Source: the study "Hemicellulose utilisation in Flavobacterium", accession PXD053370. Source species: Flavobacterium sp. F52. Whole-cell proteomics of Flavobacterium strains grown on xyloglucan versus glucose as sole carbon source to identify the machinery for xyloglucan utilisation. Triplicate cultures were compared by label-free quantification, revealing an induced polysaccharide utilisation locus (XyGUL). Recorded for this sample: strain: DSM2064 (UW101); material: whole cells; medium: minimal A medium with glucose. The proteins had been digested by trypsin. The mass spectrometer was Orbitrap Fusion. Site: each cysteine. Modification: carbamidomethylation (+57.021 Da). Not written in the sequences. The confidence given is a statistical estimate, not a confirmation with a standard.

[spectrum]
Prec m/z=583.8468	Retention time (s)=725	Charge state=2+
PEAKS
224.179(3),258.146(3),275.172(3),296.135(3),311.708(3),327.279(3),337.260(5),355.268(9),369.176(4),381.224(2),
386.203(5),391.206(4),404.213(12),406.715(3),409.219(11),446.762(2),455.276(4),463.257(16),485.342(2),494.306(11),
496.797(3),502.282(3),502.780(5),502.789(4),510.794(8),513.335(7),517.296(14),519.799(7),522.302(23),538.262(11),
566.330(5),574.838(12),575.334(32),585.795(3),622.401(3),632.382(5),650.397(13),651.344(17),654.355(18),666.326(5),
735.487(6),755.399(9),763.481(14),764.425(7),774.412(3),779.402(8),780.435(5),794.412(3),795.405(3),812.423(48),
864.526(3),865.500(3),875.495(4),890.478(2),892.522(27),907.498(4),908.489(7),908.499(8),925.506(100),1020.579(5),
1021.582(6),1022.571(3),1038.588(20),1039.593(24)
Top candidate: KILGTHIEQK - almost certain, 99%
Mods: none; Formula: C52H91N15O15; Precursor mass error: -2.4 ppm; Share of listed intensity explained: 76%; Backbone bonds with an ion: 9 of 9; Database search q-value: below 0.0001; Observed mass: 1165.679 Da; Order not shown by the fragments: none
Fragment ions: 925.506 [y8]; 812.423 [y7]; 575.334 [prec-NH3++]; 892.522 [b8]; 1039.593 [y9 iso1]; 1038.588 [y9]; 654.355 [y5]; 463.257 [y8++]; 517.296 [y4]; 763.481 [b7]; 650.397 [b6]; 574.838 [prec-H2O++]; 404.213 [y3]; 409.219 [internal-LGTH]; 755.399 [y6]; 355.268 [b3]; 510.794 [b9++]; 519.799 [y9++]; 513.335 [b5]; 908.489 [y8-NH3]; 1021.582 [b9 iso1]; 735.487 [a7]; 1020.579 [b9]; 337.260 [b3-H2O]; 386.203 [y3-H2O]; 632.382 [b6-H2O]; 875.495 [b8-NH3]; 907.498 [y8-H2O]; 864.526 [a8]; 258.146 [y2-NH3]; 296.135 [internal-GTH]; 622.401 [a6]; 502.282 [b9-NH3++]; 275.172 [y2]; 406.715 [y7++]; 794.412 [y7-H2O]; 485.342 [a5]; 446.762 [b8++]